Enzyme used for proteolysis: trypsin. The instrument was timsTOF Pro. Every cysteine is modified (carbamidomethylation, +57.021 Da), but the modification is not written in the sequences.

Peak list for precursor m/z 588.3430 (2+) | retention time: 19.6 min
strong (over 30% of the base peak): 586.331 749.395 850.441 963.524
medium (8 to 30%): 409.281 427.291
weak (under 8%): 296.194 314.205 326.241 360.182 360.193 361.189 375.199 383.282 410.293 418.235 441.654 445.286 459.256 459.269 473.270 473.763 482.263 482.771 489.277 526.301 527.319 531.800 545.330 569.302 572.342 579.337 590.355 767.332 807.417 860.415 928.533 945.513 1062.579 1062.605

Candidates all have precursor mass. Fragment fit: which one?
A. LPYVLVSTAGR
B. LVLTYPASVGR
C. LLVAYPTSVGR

B, that is, LVLTYPASVGR.

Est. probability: 0.99
Fragment matches: 586.331 -> y6, 963.524 -> y9, 749.395 -> y7, 850.441 -> y8, 427.291 -> b4, 409.281 -> b4-H2O, 489.277 -> y5, 572.342 -> b5-H2O, 569.302 -> y6-NH3, 375.199 -> y7^2, 326.241 -> b3, 590.355 -> b5, 482.263 -> y9^2, 579.337 -> p-H2O^2, 296.194 -> int. VLT-H2O, 945.513 -> y9-H2O, 418.235 -> y4, 531.800 -> y10^2, 1062.605 -> y10, 314.205 -> int. VLT